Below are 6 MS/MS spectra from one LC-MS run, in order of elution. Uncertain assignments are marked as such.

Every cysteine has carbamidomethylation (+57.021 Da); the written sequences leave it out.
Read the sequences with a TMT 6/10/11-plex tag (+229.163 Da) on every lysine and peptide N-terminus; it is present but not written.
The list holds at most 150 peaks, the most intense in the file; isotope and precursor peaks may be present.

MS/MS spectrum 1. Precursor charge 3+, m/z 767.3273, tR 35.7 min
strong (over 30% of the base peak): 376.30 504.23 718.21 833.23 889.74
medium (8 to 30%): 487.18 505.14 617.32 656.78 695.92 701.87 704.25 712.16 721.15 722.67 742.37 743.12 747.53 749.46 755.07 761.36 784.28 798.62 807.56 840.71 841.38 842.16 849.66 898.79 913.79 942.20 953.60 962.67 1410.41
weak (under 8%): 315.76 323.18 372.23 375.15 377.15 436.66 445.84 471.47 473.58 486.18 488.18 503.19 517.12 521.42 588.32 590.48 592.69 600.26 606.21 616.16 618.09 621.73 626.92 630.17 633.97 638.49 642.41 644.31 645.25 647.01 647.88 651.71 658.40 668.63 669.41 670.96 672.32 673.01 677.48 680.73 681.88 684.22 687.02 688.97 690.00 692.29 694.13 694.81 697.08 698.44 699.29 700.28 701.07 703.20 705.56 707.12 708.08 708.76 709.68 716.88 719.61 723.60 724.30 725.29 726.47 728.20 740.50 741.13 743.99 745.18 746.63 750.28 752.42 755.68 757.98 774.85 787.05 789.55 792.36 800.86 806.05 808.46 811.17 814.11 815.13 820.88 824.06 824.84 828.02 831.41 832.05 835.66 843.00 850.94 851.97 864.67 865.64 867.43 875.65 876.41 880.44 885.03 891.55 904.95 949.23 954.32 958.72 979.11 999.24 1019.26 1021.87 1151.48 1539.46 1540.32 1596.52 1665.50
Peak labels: y(1) 376.30 | y(1) 13C 377.15 | y(2)-NH3 487.18 | y(2)-NH3 13C 488.18 | y(2) 504.23 | y(2) 13C 505.14 | y(3) 617.32 | b(10)-H3PO4^2 656.78 | y(4) 704.25 | b(11)-H3PO4^2 721.15 | b(12)^2 798.62 | b(13)-H2O^2 833.23 | b(13)^2 842.16 | b(14)-H3PO4^2 849.66 | b(14)-H2O^2 889.74 | b(14)^2 898.79 | b(15)-H3PO4^2 913.79 | b(6) 942.20 | b(15)^2 962.67 | b(7) 999.24 | b(10) 1410.41 | b(11) 1539.46 | b(11) 13C 1540.32 | b(12) 1596.52
Candidate: NS(+79.97)STDQGS(+79.97)DEEGSLQK (confidence 50%); NSS(+79.97)TDQGS(+79.97)DEEGSLQK (confidence 35%); NSST(+79.97)DQGS(+79.97)DEEGSLQK (confidence 10%)
Organism: Homo sapiens
Neutral mass: 2298.960 Da

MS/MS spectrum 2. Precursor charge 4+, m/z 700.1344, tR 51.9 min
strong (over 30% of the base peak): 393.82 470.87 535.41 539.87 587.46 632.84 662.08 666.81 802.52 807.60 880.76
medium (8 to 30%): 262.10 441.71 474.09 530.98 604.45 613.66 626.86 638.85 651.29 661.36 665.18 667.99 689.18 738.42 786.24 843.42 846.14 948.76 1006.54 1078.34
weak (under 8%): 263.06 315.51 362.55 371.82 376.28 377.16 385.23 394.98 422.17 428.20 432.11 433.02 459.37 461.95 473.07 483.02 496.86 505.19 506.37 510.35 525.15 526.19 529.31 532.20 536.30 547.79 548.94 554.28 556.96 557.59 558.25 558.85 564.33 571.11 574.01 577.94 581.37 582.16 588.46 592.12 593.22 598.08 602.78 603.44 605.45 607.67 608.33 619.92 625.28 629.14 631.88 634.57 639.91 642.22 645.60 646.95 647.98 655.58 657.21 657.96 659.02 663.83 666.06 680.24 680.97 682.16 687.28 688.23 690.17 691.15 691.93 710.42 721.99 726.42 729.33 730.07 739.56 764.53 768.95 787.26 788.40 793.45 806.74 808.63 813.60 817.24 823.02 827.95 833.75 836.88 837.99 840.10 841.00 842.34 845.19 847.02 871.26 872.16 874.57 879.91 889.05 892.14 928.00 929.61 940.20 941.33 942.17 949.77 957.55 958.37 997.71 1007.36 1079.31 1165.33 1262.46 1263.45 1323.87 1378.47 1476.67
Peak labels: y(2) 262.10 | y(3) 377.16 | y(7)^2 393.82 | y(9)^2 470.87 | y(11)-H3PO4^2 548.94 | y(10)^2 554.28 | b(4)^2 556.96 | b(1) 587.46 | b(1) 13C 588.46 | b(13)-H3PO4^3 638.85 | b(6)^2 662.08 | y(6) 689.18 | y(6) 13C 690.17 | y(14)^2 738.42 | y(7) 786.24 | y(7) 13C 787.26 | b(9)^2 802.52 | y(8) or y(16)^2 843.42 | b(10)^2 846.14 | b(11)-H3PO4^2 880.76 | b(13)-H3PO4^2 957.55 | b(13)^2 or b(14)-H3PO4^2 1006.54
Candidate: KKPAPLPPSSS(+79.97)PGPPSQDSR (confidence 95%)
Formula: C112[13C]12H205N29[15N]3O38P
Share of listed intensity explained: 41%
Cleavages seen: 10 of 19
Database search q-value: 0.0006
Organism: Homo sapiens
Neutral mass: 2796.508 Da

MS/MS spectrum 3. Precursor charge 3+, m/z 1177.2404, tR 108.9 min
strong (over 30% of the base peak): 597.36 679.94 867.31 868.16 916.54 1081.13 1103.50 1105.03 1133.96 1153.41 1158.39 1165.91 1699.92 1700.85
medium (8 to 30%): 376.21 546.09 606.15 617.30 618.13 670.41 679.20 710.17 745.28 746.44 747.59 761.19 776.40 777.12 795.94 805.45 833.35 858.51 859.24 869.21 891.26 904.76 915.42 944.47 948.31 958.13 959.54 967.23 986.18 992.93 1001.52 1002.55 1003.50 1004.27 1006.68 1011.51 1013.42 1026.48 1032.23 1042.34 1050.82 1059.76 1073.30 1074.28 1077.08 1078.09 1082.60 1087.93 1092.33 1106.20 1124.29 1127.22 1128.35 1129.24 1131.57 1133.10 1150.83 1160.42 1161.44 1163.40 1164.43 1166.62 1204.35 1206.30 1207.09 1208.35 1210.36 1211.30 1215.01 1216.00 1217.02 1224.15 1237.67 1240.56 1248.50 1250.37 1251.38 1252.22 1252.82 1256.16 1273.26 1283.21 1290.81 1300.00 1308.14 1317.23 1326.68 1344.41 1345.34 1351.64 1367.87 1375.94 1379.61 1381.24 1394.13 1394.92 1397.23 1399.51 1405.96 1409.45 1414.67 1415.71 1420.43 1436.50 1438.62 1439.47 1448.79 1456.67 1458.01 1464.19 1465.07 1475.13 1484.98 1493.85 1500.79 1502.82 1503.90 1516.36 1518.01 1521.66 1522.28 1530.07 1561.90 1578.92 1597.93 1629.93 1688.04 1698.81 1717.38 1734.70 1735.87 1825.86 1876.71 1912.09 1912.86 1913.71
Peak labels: y(1) or a(2) 376.21 | y(4) 617.30 | y(5) 745.28 | b(8) 776.40 | y(6) 858.51 | b(17)-H3PO4^2 867.31 | y(7) 915.42 | b(17)^2 916.54 | y(8) 1002.55 | y(9) 1103.50 | b(24)^2 1308.14 | b(26)-H3PO4^2 1344.41 | y(12) 1500.79 | y(14) 1698.81
Candidate: SSGGSGGGPLSHFYSGS(+79.97)PTSYFTSGLQAGLK (confidence 70%); SSGGSGGGPLSHFYS(+79.97)GSPTSYFTSGLQAGLK (confidence 10%); SSGGS(+79.97)GGGPLSHFYSGSPTSYFTSGLQAGLK (confidence 5%)
Organism: Homo sapiens
Neutral mass: 3528.699 Da

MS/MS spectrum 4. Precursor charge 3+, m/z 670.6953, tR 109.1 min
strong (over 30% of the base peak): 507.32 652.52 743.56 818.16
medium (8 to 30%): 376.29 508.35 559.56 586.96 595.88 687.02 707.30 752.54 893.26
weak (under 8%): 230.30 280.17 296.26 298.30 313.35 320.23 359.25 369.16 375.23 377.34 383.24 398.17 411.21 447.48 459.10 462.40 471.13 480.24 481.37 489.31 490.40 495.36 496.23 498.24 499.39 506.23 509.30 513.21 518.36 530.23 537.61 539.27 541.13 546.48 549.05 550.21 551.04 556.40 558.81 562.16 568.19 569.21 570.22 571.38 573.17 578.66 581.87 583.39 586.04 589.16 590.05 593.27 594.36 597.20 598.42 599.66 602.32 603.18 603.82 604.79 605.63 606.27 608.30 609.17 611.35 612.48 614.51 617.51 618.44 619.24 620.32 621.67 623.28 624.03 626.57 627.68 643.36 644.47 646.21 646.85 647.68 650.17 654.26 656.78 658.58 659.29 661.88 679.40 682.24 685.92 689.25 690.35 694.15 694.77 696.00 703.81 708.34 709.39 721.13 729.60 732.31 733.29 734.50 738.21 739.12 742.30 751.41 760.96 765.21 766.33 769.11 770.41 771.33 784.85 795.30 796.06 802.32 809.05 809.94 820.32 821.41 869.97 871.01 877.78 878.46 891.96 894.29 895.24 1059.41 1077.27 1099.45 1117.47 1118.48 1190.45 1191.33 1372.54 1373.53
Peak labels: y(1) 376.29 | y(1) 13C 377.34 | y(2) 507.32 | y(2) 13C 508.35 | y(8)-H2O^2 550.21 | b(3)-H2O 551.04 | y(8)^2 559.56 | b(9)-H2O^2 586.96 | b(9)^2 595.88 | y(3) 620.32 | y(9)^2 623.28 | b(10)^2 652.52 | b(11)-H2O^2 687.02 | b(11)^2 696.00 | y(4) 707.30 | y(4) 13C 708.34 | b(12)-H2O^2 743.56 | b(12)^2 752.54 | b(5) 765.21 | b(5) 13C 766.33 | b(13)^2 818.16 | y(5) 820.32 | y(5) 13C 821.41 | b(6) 893.26 | b(6) 13C 894.29
Candidate: DGS(+79.97)PVQPSLLSLMK (confidence 99%)
Formula: C80[13C]8H151N18[15N]2O28PS
Share of listed intensity explained: 79%
Cleavages seen: 7 of 13
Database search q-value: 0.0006
Organism: Homo sapiens
Neutral mass: 2009.064 Da

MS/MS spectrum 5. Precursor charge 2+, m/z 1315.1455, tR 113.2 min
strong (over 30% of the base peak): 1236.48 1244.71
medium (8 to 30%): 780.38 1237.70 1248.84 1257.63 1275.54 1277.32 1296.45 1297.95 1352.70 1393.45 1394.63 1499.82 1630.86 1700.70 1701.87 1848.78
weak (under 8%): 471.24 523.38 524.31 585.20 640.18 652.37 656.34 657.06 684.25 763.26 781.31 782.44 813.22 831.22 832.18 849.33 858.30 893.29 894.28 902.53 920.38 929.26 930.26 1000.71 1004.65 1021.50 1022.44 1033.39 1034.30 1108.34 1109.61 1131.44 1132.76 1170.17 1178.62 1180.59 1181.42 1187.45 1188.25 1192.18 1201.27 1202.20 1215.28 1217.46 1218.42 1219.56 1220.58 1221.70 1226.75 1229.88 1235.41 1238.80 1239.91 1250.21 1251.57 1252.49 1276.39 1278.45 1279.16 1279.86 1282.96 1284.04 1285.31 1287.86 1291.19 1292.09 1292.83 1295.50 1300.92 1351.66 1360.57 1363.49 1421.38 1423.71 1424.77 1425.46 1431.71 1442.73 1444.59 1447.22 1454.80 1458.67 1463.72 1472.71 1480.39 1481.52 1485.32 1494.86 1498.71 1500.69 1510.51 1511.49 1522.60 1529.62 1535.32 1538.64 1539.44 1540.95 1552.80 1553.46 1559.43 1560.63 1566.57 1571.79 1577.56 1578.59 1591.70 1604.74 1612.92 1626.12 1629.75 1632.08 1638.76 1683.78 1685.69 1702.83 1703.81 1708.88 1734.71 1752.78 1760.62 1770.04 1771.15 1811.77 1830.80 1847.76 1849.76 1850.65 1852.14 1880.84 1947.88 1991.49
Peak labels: b(3)-H3PO4 471.24 | y(2) 523.38 | b(4)-H3PO4 585.20 | y(3) 652.37 | b(5)-H3PO4 684.25 | y(4) 780.38 | y(4) 13C 781.31 | b(5) 782.44 | b(7)-H3PO4 902.53 | b(6) 929.26 | y(6) 1021.50 | y(6) 13C 1022.44 | b(8)-H3PO4 1033.39 | b(8) 1131.44 | b(9)-H3PO4 1180.59 | b(9)-H3PO4 13C 1181.42 | y(8)-NH3 1219.56 | y(8)-NH3 13C 1220.58 | y(8) 1236.48 | b(10)-H3PO4 1295.50 | y(9) 1351.66 | b(10) 1393.45 | b(11)-H3PO4 1423.71 | b(11)-H3PO4 13C 1424.77 | y(10) 1498.71 | b(12)-NH3 1591.70 | y(11) 1629.75 | b(13)-H3PO4 1638.76 | y(12)-NH3 1683.78 | y(12) 1700.70
Candidate: ATS(+79.97)NVFAMFDQSQIQEFK (confidence 70%); AT(+79.97)SNVFAMFDQSQIQEFK (confidence 30%)
Neutral mass: 2628.276 Da

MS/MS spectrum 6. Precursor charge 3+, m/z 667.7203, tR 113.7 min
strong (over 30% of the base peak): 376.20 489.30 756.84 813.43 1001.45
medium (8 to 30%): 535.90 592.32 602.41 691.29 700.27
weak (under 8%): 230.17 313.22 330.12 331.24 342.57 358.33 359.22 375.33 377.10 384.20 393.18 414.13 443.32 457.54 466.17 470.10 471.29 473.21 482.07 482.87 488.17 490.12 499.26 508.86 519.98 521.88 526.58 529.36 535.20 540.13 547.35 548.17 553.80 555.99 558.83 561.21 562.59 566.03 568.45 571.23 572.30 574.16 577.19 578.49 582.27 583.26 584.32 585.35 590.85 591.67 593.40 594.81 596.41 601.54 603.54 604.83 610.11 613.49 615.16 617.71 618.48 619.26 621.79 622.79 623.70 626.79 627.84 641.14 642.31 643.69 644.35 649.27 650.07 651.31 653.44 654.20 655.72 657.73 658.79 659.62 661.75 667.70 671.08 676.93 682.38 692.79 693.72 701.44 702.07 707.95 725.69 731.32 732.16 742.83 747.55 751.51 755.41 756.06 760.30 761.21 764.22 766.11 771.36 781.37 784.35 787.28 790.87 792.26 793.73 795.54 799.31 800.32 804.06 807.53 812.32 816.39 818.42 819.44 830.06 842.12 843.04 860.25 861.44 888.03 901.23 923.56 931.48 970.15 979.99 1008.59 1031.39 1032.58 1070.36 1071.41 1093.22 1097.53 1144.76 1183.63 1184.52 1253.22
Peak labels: y(1) 376.20 | y(1) 13C 377.10 | y(2)-H2O 471.29 | b(2) 482.07 | b(2) 13C 482.87 | y(2) 489.30 | y(2) 13C 490.12 | b(8)^2 535.90 | y(3)-H2O 584.32 | y(3)-H2O 13C 585.35 | b(9)^2 592.32 | y(3) 602.41 | y(3) 13C 603.54 | b(10)-H2O^2 626.79 | b(11)-H2O^2 691.29 | b(11)^2 700.27 | y(12)-H2O^2 751.51 | b(12)^2 756.84 | b(13)^2 813.43 | y(5) 818.42 | y(5) 13C 819.44 | b(6) 860.25 | b(6) 13C 861.44 | b(8) 1070.36 | b(8) 13C 1071.41 | b(9) 1183.63 | b(9) 13C 1184.52
Candidate: AT(+79.97)PPPSPLLSELLK (confidence 75%); ATPPPS(+79.97)PLLSELLK (confidence 25%)
Neutral mass: 2000.139 Da

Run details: Species sampled: Homo sapiens. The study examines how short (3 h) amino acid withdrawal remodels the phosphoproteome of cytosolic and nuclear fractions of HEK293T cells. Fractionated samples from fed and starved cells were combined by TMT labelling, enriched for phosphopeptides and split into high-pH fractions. Sample details: strain: HEK293T; material: cells; extract: phosphopeptide enrichment (Fe-NTA); fraction: 1. The peptides come from proteins digested with trypsin. Fragmentation by CID; spectra measured on Orbitrap Fusion Lumos. MS2 resolution: low (0.5 m/z tolerance).